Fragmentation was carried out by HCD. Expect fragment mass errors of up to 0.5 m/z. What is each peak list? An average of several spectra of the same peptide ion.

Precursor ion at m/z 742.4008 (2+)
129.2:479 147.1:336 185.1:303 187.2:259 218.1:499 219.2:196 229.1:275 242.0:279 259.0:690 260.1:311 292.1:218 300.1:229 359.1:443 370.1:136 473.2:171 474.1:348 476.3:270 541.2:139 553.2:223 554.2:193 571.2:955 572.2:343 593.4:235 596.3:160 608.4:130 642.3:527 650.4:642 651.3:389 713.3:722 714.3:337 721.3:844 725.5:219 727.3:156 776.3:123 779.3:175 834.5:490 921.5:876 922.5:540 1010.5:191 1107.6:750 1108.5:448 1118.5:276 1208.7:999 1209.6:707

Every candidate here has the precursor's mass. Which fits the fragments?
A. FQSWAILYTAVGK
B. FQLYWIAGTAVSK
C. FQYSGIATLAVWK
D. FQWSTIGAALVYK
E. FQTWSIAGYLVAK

FQTWSIAGYLVAK, choice E. Matched b and y ions: 2 for A, 3 for B, 3 for C, 6 for D and 10 for E.

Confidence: almost certain
Interpreted peaks: 129.2 is y1-H2O; 147.1 is y1; 218.1 is y2; 259.0 is b2-NH3; 300.1 is y3-NH3; 359.1 is b3-H2O; 593.4 is y5; 650.4 is y6; 721.3 is y7; 834.5 is y8; 921.5 is y9; 922.5 is y9 isotope; 1107.6 is y10; 1108.5 is y10 isotope; 1208.7 is y11; 1209.6 is y11 isotope